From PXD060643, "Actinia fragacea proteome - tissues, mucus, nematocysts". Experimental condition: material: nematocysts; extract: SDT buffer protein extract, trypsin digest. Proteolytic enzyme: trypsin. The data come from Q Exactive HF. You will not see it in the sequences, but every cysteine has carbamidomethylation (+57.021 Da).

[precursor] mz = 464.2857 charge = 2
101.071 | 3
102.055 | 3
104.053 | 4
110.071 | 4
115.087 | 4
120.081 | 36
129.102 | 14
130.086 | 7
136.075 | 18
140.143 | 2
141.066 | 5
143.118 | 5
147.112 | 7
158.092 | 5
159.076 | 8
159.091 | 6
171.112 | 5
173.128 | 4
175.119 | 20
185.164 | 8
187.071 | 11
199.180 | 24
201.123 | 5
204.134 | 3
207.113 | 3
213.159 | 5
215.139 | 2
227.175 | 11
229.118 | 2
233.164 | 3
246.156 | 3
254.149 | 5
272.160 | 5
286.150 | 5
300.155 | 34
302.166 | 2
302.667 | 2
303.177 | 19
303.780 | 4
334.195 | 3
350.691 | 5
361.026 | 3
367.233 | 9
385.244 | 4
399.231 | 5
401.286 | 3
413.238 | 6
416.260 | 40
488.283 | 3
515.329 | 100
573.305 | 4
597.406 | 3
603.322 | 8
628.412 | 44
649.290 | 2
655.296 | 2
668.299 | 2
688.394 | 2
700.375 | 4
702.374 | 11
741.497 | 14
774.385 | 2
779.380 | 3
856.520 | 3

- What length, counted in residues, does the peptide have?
  9 amino acid residues.

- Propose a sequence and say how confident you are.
  ADLIVIGAR (99%)

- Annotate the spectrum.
  175.119 y1 | 246.156 y2 | 303.177 y3 | 416.260 y4 | 515.329 y5 | 628.412 y6 | 741.497 y7 | 856.520 y8 | 187.071 b2 | 300.155 b3 | 413.238 b4 | 158.092 y1-NH3 | 286.150 y3-NH3 | 399.231 y4-NH3 | 159.076 a2 | 272.160 a3 | 385.244 a4 | 143.118 internal-IG-CO | 171.112 internal-IG | 185.164 internal-IV-CO | 199.180 internal-LI-CO | 201.123 internal-DL-CO | 213.159 internal-IV | 227.175 internal-LI | 229.118 internal-DL

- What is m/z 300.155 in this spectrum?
  The ion observed at m/z 300.155 is b3. It represents the first 3 residues (ADL), charge 1+.

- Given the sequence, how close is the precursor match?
  The error is +2.1 ppm, given a calculated m/z of 464.2847.

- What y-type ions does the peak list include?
  y1, y2, y3, y4, y5, y6, y7 and y8.

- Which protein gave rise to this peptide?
  Uncharacterized protein LOC116296727 isoform X1 (LOC116296727, A0A6P8HZE4, Actinia tenebrosa), residues 111 to 119.